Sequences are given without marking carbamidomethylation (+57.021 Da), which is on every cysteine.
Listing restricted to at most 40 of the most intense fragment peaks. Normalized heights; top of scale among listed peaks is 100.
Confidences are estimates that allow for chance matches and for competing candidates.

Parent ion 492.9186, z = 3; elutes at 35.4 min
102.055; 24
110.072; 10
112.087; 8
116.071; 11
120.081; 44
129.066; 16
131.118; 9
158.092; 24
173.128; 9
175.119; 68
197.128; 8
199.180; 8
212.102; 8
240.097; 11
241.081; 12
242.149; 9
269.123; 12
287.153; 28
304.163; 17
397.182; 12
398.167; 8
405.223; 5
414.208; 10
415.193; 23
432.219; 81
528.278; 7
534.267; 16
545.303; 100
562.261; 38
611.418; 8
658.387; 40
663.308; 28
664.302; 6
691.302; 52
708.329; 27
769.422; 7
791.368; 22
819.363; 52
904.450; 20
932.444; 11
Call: FREEEQLLQER [0.99]
Chemical formula: C63H101N19O22
Error: -2.0 ppm
Intensity explained: 81%
Order not shown by the fragments: F1-E4
Fragment annotation: 175.12 (y1 +R), 304.16 (y2 +E), 432.22 (y3 +Q), 545.30 (y4 +L), 658.39 (y5 +L), 562.26 (b4), 691.30 (b5 +E), 819.36 (b6 +Q), 932.44 (b7 +L), 158.09 (y1-NH3), 414.21 (y3-H2O), 415.19 (y3-NH3), 528.28 (y4-NH3), 769.42 (y6-NH3), 287.15 (b2-NH3), 405.22 (a3), 534.27 (a4), 663.31 (a5), 791.37 (a6), 904.45 (a7), 242.15 (int. QL), 102.06 (imm(E)), 112.09 (imm(R-NH3)), 120.08 (imm(F))

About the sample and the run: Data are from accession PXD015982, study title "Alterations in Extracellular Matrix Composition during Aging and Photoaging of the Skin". The sample was obtained from Homo sapiens. Conditions of this sample: material: skin, forearm (sun-exposed). Protease for the digest: trypsin. Run on LTQ Orbitrap Velos.